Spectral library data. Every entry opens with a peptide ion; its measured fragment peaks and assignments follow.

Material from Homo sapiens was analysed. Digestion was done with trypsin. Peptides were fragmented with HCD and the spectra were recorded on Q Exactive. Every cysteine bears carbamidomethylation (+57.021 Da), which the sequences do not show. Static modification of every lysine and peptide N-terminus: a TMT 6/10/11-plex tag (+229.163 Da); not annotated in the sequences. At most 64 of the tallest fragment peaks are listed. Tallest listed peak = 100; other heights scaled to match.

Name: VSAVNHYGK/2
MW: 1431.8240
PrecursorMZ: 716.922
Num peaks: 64
100.104 3
110.072 16 immonium H
112.088 1
158.137 10
159.133 2
175.120 7
175.157 4
176.160 10
188.160 12
229.168 4
230.171 100 tag ion
248.181 9
252.110 3 int. NH
301.131 2 int. HY
301.244 17 a1+
329.239 19 b1+
343.257 2
376.277 19 y1+
388.278 3 a2+
416.271 18 b2+
433.298 31 y2+
439.233 3
459.315 7 a3+
469.295 3 b3-H2O+
481.253 3
487.308 26 b3+
558.378 4 a4+
576.292 5
586.376 18 b4+
587.370 4
588.352 1
596.362 29 y3+
638.353 1
672.306 2
672.420 2
685.861 3
690.330 5
700.422 26 b5+
707.915 4 precursor-H2O++
708.413 9 precursor-NH3++
708.905 5
733.421 13 y4+
789.399 3
809.485 9 a6+
830.436 2 y5-NH3+
837.479 16 b6+
847.466 16 y5+
946.529 6 y6+
947.490 4
972.540 3
1000.550 6 b7+
1001.529 4
1017.547 4
1057.551 4
1075.567 4
1104.606 14 y8+
1203.656 5
1257.689 6
1258.678 11
1274.701 4
1275.707 46
1277.735 14
1278.768 5
1279.763 5
Match probability: 99%

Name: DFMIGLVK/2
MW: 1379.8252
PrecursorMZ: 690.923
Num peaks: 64
110.072 43
120.081 29 immonium F
133.043 10
136.076 10
159.092 8
173.150 7
175.119 16
175.157 6
183.150 12
186.153 6
188.160 8
211.145 7
229.119 6
230.171 100 tag ion
248.182 58
273.214 5
315.261 8
331.219 6
343.255 14
345.198 22 b1+
376.277 71 y1+
430.288 8
442.325 8
458.284 6
464.275 6 a2+
473.337 7
475.347 9 y2+
487.314 8
489.365 11
490.317 13
492.266 15 b2+
500.299 44
513.363 7
522.316 5
558.346 18
573.834 13
584.399 10
586.415 13
603.406 12
616.376 5
623.309 19 b3+
628.387 6
629.384 29
643.438 15
645.452 17 y4+
687.353 8
716.489 8
730.470 12
736.397 9 b4+
742.470 6
758.540 8 y5+
793.407 12 b5+
799.494 5
813.544 15
827.523 25
857.495 66
906.500 9 b6+
941.565 5
942.591 5
970.582 11
999.597 6
1222.697 9
1223.694 11
1225.723 12
Match probability: 99%

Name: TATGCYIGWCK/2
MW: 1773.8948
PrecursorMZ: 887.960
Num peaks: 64
110.072 18
136.076 5 immonium Y
138.056 4
159.092 4 immonium W
173.150 10
175.120 9
175.157 6
176.160 7
186.154 6
188.160 11
229.168 2
230.171 100 tag ion
248.182 11
287.193 7
303.224 10 a1+
315.261 6
317.205 6
331.219 23 b1+
343.254 7
374.261 8 a2+
376.277 30 y1+
402.257 19 b2+
414.294 5
459.276 4
503.304 9 b3+
536.308 27 y2+
560.328 6 b4+
570.347 4
629.351 5
647.391 2
692.364 12 a5+
720.358 23 b5+
722.385 13 y3+
743.424 7
744.410 7
779.410 42 y4+
792.412 5
797.474 8
855.419 12
856.437 5
866.445 4
871.489 2
878.952 7 precursor-H2O++
883.421 31 b6+
892.491 11 y5+
968.501 5
996.508 19 b7+
997.499 5
1028.511 6
1029.517 17
1053.527 14 b8+
1055.557 10 y6+
1211.608 6 a9+
1215.551 3
1239.608 5 b9+
1272.618 8 y8+
1273.604 5
1373.646 4
1374.653 6
1444.679 6
1545.737 5
1600.736 2
1615.792 9
1617.786 21
Match probability: 99%